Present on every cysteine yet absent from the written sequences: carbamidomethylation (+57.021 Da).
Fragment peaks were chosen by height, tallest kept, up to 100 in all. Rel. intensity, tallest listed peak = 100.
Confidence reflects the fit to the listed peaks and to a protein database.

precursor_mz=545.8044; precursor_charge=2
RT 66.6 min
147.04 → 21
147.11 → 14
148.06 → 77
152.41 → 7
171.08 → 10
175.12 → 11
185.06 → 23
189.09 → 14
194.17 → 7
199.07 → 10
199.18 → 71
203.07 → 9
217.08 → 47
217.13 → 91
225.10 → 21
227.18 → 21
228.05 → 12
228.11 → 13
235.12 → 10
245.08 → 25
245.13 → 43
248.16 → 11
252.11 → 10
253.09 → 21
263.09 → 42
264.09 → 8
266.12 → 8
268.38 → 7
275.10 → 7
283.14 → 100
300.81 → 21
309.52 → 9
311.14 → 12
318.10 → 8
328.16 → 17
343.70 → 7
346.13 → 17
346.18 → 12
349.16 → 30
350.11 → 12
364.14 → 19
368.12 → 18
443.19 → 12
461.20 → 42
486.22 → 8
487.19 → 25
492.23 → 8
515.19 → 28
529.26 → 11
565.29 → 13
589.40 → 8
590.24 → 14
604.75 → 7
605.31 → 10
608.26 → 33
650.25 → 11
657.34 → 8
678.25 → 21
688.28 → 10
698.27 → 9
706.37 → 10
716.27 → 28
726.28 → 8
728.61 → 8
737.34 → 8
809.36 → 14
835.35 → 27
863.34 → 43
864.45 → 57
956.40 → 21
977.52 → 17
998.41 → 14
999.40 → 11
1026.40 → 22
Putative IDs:
1. ILGTTLEDTK (0.90)
Mods: none
Formula: C47H83N11O18
Precursor mass error: +2.3 ppm
Bond coverage: 7 of 9
Neutral mass: 1089.594 Da
Order not fixed by the main ion series: G3-T4, E7-D8
Identified fragments: 147.11: y1 | 199.18: a2 | 227.18: b2 | 248.16: y2 | 492.23: y4 | 605.31: y5 | 706.37: y6 | 864.45: y8 | 977.52: y9

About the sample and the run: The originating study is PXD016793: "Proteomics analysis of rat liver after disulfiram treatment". Species sampled: Rattus norvegicus. Sample details: strain: Sprague-Dawley; material: liver; treatment: none (standard diet alone); dose: 0 mg/kg body weight; medium: standard diet; time: 12 weeks. Proteolytic enzyme: trypsin. The instrument in this experiment was Q Exactive; ions were fragmented by HCD.